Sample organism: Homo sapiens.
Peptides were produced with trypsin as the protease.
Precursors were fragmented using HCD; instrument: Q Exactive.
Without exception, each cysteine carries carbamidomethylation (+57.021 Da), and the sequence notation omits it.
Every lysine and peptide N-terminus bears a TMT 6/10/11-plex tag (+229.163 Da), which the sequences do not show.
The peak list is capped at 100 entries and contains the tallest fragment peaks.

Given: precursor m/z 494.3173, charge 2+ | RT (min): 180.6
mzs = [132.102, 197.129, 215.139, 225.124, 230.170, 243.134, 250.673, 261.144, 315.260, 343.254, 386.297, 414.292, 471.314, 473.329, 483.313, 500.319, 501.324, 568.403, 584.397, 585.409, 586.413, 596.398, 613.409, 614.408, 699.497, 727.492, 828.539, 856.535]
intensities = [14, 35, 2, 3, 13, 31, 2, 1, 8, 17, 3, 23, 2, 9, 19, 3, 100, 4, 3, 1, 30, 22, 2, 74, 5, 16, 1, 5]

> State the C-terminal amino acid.
That is leucine or isoleucine (L/I).

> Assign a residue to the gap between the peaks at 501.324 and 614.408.
They sit 113.084 apart, and that matches leucine or isoleucine (L/I) (residue mass 113.084).

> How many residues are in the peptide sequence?
The peptide has 7 residues.

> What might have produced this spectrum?
LASLIEI
Probability correct: 0.85
Lower-ranked matches: LASLLEL (prob. 0.10)
The sequence fits with Ile and with Leu.

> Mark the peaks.
y1 at 132.102 | tag ion at 230.170 | y2-H2O at 243.134 | y2 at 261.144 | a1 at 315.260 | b1 at 343.254 | a2 at 386.297 | b2 at 414.292 | a3 at 473.329 | b3-H2O at 483.313 | b3 at 501.324 | a4 at 586.413 | b4-H2O at 596.398 | b4 at 614.408 | a5 at 699.497 | b5 at 727.492 | a6 at 828.539 | b6 at 856.535

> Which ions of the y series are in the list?
y1 and y2.

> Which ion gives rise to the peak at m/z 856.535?
m/z 856.535 = b6; the first 6 residues (LASLIE), charge 1+.

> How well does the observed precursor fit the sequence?
Using the theoretical m/z of 494.3180, one obtains an error of -1.5 ppm.

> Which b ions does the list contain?
b1, b2, b3, b4, b5 and b6.